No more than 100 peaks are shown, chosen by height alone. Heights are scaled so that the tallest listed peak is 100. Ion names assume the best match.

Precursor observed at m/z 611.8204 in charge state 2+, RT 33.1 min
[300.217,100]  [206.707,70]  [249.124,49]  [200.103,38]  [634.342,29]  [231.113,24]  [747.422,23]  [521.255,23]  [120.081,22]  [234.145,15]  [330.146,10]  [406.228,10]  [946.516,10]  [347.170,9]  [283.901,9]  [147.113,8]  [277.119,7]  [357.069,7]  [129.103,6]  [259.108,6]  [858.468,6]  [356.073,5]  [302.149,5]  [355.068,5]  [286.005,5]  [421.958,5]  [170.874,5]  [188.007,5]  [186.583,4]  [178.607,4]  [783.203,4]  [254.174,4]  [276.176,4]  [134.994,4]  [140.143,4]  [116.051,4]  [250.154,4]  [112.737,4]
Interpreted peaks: 120.081 [immonium F] | 129.103 [y1-H2O] | 147.113 [y1] | 234.145 [y2] | 249.124 [a2] | 259.108 [b2-H2O] | 277.119 [b2] | 330.146 [b3-H2O] | 347.170 [internal FAQ] | 406.228 [y4] | 521.255 [y5] | 634.342 [y6] | 747.422 [y7] | 858.468 [y8-NH3] | 946.516 [y9]
Proposed sequence: EFAQLIDTASK, high
Modified residues: none; Error: +1.7 ppm; Intensity explained: 42%; Bonds covered: 7 of 10; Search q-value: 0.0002; Protein: DNA polymerase sliding clamp (pcn, O73947); Residues: 12-22; Precursor neutral mass: 1221.626 Da; Residues whose order the peaks leave open: E1-F2, A3-Q4, T8-A9

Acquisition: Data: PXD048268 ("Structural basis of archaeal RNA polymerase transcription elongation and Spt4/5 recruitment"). The sample comes from Pyrococcus furiosus. Conditions of this sample: strain: HisOnly; material: His-tag affinity eluate from cell lysate; genotype: plasmid expressing 6xHis-tag only; treatment: pulldown bait: His-tag only (control); time: 12 hours growth; medium: half-strength SME with yeast extract, peptone, pyruvate; setting: 95 °C, anaerobic. Cleavage enzyme: trypsin. MS used: Q Exactive HF.